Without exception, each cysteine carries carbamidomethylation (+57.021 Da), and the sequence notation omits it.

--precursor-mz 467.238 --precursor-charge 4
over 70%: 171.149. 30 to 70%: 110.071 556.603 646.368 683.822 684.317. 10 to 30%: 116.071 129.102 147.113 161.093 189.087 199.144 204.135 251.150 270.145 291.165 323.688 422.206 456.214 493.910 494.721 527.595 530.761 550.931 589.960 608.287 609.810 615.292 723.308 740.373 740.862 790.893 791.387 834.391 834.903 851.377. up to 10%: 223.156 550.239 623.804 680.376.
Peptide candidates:
- VVSTLHIQHQDWMSGK (confidence 99%)
Elemental formula: C82H128N24O24S | Matched intensity: 72% | Bonds covered: 13 of 15 | Stretches of unproven order: I7-Q8
Assigned peaks: y1+ 147.113 | y2+ 204.135 | y3+ 291.165 | y4+ 422.206 | y5+ 608.287 | y6+ 723.308 | y7+ 851.377 | y8++ 494.721 | y10++ 615.292 | y11++ 683.822 | y11+++ 456.214 | y12++ 740.373 | y12+++ 493.910 | y13++ 790.893 | y13+++ 527.595 | y14++ 834.391 | y14+++ 556.603 | b2+ 199.144 | y1-H2O+ 129.102 | y9-NH3++ 550.239 | a2+ 171.149 | int(ST-CO) 161.093 | int(ST) 189.087 | int(LH-CO) 223.156 | int(LH) 251.150 | H immonium 110.071 | y11++ isotope 684.317

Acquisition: The sample is from Rattus norvegicus. Decellularized scaffolds trypsin-digested; peptides separated on EASY-nLC 1000 nano-UHPLC, NSI ionization, analysed label-free (4D) on Orbitrap Exploris 480. Sample conditions: material: decellularized polycaprolactone fiber reinforced biotube. Proteins were proteolysed with trypsin. The technique used to fragment the peptides was HCD.